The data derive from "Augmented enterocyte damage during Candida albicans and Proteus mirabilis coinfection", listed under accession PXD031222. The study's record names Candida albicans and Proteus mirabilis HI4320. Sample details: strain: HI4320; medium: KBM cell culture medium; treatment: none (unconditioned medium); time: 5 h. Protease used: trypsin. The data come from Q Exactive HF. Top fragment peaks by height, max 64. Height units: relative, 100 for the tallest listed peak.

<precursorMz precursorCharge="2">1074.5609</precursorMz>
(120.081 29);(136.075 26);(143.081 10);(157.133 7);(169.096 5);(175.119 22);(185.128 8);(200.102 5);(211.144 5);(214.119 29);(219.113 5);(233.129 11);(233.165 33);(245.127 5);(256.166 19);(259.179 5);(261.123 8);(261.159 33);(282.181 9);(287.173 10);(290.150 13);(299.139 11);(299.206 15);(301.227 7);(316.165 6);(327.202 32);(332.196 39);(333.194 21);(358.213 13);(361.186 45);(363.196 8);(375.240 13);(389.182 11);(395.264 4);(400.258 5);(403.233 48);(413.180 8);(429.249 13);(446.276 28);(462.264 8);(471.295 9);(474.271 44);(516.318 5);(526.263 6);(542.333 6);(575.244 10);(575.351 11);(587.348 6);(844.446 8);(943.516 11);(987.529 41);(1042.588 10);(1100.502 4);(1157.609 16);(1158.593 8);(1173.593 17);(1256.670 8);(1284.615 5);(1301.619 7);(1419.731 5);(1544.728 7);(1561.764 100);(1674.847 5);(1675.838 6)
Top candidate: FIAAAIPYQGEPWEIVTSR (0.99)
Calculated monoisotopic mass: 2147.1051 Da
Cleavages seen: 11 of 18
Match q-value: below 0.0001
Taxon: Proteus mirabilis
Neutral mass: 2147.107 Da
Explained peaks:
(120.081 29) = F immonium;(136.075 26) = Y immonium;(143.081 10) = internal-AA;(157.133 7) = internal-IA-28;(169.096 5) = none;(175.119 22) = y1;(185.128 8) = internal-IA;(200.102 5) = none;(211.144 5) = internal-IP;(214.119 29) = internal-AAA;(219.113 5) = none;(233.129 11) = internal-PY-28;(233.165 33) = a2;(245.127 5) = y2-17;(256.166 19) = internal-IAA;(259.179 5) = none;(261.123 8) = internal-PY;(261.159 33) = b2;(282.181 9) = internal-AIP;(287.173 10) = none;(290.150 13) = none;(299.139 11) = none;(299.206 15) = none;(301.227 7) = none;(316.165 6) = none;(327.202 32) = internal-IAAA;(332.196 39) = b3;(333.194 21) = none;(358.213 13) = none;(361.186 45) = none;(363.196 8) = y3;(375.240 13) = a4;(389.182 11) = internal-PYQ;(395.264 4) = none;(400.258 5) = none;(403.233 48) = b4;(413.180 8) = internal-EPW;(429.249 13) = none;(446.276 28) = a5;(462.264 8) = y4;(471.295 9) = none;(474.271 44) = b5;(516.318 5) = none;(526.263 6) = internal-PWEI;(542.333 6) = none;(575.244 10) = internal-PYQGE;(575.351 11) = y5;(587.348 6) = b6;(844.446 8) = none;(943.516 11) = none;(987.529 41) = y8;(1042.588 10) = none;(1100.502 4) = none;(1157.609 16) = none;(1158.593 8) = none;(1173.593 17) = y10;(1256.670 8) = none;(1284.615 5) = y11-17;(1301.619 7) = none;(1419.731 5) = none;(1544.728 7) = y13-17;(1561.764 100) = y13;(1674.847 5) = y14;(1675.838 6) = y14+i
Further peaks fit a co-eluting peptide: YYGGC[Carbamidomethyl]EYVDVVEQLAIDR (2+), giving y7 (844.45), y8 (943.52), y9 (1042.59), y10 (1157.61)